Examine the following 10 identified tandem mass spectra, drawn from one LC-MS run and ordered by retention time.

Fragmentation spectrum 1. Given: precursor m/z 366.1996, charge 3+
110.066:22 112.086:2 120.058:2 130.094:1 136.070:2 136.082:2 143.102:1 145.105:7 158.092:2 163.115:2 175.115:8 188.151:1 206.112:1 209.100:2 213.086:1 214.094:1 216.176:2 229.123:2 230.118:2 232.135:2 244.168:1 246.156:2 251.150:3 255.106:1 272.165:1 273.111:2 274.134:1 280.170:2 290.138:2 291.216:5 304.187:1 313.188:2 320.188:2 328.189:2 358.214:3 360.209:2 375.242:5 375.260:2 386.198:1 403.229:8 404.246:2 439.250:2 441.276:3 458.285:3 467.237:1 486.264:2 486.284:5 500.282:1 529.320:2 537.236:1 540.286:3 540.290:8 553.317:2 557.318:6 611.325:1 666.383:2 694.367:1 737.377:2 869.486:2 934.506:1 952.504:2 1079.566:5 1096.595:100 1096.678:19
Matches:
#1 [+144.1021]-VNQAHLDR | 90%
Calculated monoisotopic mass: 1095.5907 Da
Identified fragments: 403.229 (y3); 540.290 (y4); 611.325 (y5); 486.284 (b3); 557.318 (b4); 694.367 (b5); 158.092 (y1-NH3); 386.198 (y3-NH3); 458.285 (a3); 529.320 (a4); 666.383 (a5); 1096.595 (precursor); 112.086 (imm. R-NH3)

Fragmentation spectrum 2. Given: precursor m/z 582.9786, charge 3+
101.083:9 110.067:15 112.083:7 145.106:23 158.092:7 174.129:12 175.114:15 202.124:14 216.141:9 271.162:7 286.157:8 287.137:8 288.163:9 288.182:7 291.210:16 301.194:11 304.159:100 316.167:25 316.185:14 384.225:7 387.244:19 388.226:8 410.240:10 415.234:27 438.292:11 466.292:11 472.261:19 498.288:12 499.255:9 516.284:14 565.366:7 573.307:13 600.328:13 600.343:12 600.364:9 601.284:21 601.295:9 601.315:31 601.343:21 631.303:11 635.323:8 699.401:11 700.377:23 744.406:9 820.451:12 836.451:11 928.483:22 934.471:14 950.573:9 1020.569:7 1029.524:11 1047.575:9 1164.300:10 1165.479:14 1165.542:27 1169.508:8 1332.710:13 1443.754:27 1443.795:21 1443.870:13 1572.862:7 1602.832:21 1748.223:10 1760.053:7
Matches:
#1 [+144.1021]-GNVGEVLDQK[+144.1021]DER | 99%
Calculated monoisotopic mass: 1745.9152 Da
Identified fragments: 304.159 (y2); 934.471 (y6); 1047.575 (y7); 1332.710 (y10); 472.261 (b4); 601.315 (b5); 700.377 (b6); 928.483 (b8); 1443.754 (b11); 158.092 (y1-NH3); 286.157 (y2-H2O); 287.137 (y2-NH3); 288.182 (a2); 387.244 (a3); 573.307 (a5)

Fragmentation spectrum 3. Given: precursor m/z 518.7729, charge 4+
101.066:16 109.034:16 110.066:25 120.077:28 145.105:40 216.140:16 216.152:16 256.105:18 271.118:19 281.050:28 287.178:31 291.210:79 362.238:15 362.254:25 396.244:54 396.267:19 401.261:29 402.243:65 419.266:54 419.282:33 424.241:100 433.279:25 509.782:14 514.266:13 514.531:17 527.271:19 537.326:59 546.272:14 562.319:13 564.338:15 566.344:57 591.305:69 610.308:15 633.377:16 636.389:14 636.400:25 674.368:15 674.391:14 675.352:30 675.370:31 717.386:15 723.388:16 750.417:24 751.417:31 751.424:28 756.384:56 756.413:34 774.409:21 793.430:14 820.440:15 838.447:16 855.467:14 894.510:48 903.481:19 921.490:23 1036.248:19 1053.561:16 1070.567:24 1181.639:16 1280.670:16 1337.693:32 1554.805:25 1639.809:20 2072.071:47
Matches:
#1 [+144.1021]-WAGYK[+144.1021]PVM[+15.9949]SDAEAAK[+144.1021] | 90%
Calculated monoisotopic mass: 2071.0774 Da
Identified fragments: 362.254 (y2); 633.377 (y5); 894.510 (b5); 1639.809 (b12); 717.386 (y11-NH3++)

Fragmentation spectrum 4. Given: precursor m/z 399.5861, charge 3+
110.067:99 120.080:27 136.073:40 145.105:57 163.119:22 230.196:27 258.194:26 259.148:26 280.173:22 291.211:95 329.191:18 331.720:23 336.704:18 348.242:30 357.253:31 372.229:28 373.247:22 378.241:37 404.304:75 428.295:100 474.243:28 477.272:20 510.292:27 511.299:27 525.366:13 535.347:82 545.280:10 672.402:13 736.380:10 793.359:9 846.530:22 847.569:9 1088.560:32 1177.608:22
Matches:
#1 [+144.1021]-LVAPHMLK[+144.1021] | 99%
Calculated monoisotopic mass: 1195.7355 Da
Identified fragments: 291.211 (y1); 404.304 (y2); 535.347 (y3); 672.402 (y4); 336.704 (y4++); 258.194 (b1); 428.295 (b3); 230.196 (a1)

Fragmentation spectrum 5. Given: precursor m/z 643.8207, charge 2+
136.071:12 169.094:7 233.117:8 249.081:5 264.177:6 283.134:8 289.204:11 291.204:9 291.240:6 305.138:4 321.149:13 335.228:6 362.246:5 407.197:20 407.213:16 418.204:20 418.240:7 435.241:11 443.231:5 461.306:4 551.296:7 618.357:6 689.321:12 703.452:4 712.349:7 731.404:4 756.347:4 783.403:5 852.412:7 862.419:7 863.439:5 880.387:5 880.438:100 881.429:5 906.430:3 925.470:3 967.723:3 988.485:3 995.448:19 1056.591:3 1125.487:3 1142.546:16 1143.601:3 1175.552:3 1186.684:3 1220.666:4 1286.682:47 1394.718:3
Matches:
#1 [+144.1021]-FDPANYPYR | 95%
Calculated monoisotopic mass: 1285.6213 Da
Identified fragments: 435.241 (y3); 712.349 (y5); 880.438 (y7); 995.448 (y8); 407.213 (b2); 852.412 (b6); 418.204 (y3-NH3)

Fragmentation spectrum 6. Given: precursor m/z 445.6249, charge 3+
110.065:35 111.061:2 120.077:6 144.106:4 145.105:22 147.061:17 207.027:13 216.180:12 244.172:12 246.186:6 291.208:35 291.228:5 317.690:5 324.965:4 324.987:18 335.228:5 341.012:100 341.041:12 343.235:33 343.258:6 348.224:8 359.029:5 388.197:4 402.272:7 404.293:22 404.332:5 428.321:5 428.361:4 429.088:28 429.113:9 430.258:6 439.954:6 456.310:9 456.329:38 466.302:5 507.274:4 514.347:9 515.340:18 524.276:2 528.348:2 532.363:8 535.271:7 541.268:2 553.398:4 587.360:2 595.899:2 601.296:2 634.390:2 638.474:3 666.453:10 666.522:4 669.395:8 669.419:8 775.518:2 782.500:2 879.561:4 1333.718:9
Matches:
#1 [+144.1021]-VVIPLHQLK[+144.1021] | 98%
Calculated monoisotopic mass: 1333.8689 Da
Identified fragments: 404.293 (y2); 532.363 (y3); 669.419 (y4); 782.500 (y5); 879.561 (y6); 456.329 (b3); 402.272 (b6++); 466.302 (b7++); 514.347 (y3-H2O); 515.340 (y3-NH3); 216.180 (a1); 439.954 (precursor-NH3+++)

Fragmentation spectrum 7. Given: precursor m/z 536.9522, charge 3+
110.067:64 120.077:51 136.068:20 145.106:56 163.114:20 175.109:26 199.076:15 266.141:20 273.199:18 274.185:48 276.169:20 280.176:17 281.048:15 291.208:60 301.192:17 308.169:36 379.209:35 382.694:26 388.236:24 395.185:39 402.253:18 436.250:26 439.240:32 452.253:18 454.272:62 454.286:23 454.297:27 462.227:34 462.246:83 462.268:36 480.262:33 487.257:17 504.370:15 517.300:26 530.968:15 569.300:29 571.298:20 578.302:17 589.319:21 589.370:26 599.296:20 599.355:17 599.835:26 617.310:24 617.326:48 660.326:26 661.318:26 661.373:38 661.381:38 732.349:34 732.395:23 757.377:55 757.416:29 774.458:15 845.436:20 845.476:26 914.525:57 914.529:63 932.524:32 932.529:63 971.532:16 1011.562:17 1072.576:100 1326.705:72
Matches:
#1 [+144.1021]-YATHFLYDYK[+144.1021] | 99%
Calculated monoisotopic mass: 1607.8228 Da
Identified fragments: 291.208 (y1); 454.272 (y2); 569.300 (y3); 732.349 (y4); 845.436 (y5); 308.169 (b1); 379.209 (b2); 480.262 (b3); 617.310 (b4); 382.694 (b5++); 439.240 (b6++); 274.185 (y1-NH3); 462.246 (b3-H2O); 599.296 (b4-H2O); 280.176 (a1); 452.253 (a3); 589.319 (a4); 120.077 (imm. F)

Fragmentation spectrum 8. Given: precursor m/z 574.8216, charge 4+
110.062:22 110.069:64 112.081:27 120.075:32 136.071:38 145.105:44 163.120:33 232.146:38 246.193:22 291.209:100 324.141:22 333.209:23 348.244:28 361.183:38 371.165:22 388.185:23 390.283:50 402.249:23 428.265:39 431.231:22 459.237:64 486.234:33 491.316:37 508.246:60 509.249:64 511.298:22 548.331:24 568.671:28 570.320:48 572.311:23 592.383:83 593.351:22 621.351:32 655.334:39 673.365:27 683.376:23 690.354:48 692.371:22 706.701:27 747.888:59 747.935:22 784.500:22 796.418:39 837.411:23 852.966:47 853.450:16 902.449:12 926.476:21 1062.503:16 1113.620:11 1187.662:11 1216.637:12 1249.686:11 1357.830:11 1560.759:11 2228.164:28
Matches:
#1 [+144.1021]-ENAITVGTQHALDPLTTVK[+144.1021] | 90%
Calculated monoisotopic mass: 2295.2678 Da
Identified fragments: 390.283 (y2); 592.383 (y4); 459.237 (b3); 572.311 (b4); 673.365 (b5); 747.888 (b13++); 796.418 (b14++); 852.966 (b15++); 784.500 (y6-H2O); 371.165 (b2-NH3); 431.231 (a3); 570.320 (precursor-H2O++++); 110.069 (imm. H)

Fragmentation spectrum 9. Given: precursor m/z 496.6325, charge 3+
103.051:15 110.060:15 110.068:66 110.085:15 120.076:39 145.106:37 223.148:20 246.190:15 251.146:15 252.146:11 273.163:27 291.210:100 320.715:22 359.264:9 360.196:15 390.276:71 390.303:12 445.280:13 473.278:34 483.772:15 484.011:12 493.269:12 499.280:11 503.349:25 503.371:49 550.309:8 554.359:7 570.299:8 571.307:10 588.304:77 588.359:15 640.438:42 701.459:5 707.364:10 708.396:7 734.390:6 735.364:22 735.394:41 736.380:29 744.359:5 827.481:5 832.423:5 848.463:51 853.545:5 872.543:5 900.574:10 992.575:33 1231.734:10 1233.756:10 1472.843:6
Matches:
#1 [+144.1021]-QSLDFIHLVK[+144.1021] | 99%
Calculated monoisotopic mass: 1486.8751 Da
Identified fragments: 291.210 (y1); 390.276 (y2); 503.371 (y3); 640.438 (y4); 320.715 (y4++); 900.574 (y6); 273.163 (b1); 360.196 (b2); 473.278 (b3); 588.304 (b4); 735.364 (b5); 848.463 (b6); 493.269 (b7++); 570.299 (b4-H2O); 445.280 (a3); 251.146 (internal-IH); 110.068 (imm. H); 145.106 (whole tag)

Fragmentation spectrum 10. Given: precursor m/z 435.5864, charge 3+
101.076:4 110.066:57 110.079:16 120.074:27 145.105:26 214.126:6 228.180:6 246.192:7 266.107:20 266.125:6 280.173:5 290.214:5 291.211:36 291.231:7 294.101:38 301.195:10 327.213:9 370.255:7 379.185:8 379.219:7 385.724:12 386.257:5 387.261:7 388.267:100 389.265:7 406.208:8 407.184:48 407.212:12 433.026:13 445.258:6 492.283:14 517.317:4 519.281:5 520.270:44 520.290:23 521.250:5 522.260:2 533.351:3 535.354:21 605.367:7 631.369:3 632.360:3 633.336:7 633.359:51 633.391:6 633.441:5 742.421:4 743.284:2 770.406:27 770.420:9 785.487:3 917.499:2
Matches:
#1 [+144.1021]-C[+45.9877]IILHFPK[+144.1021] | 99%
Calculated monoisotopic mass: 1303.7388 Da
Identified fragments: 291.211 (y1); 388.267 (y2); 785.487 (y5); 294.101 (b1); 407.184 (b2); 520.270 (b3); 633.359 (b4); 770.420 (b5); 917.499 (b6); 370.255 (y2-H2O); 266.107 (a1); 492.283 (a3); 742.421 (a5)

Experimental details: The origin of the sample is Arabidopsis thaliana. The sample: material: root; fraction: SCX fraction 48. The proteins had been digested by trypsin. The spectra were recorded on TripleTOF 5600.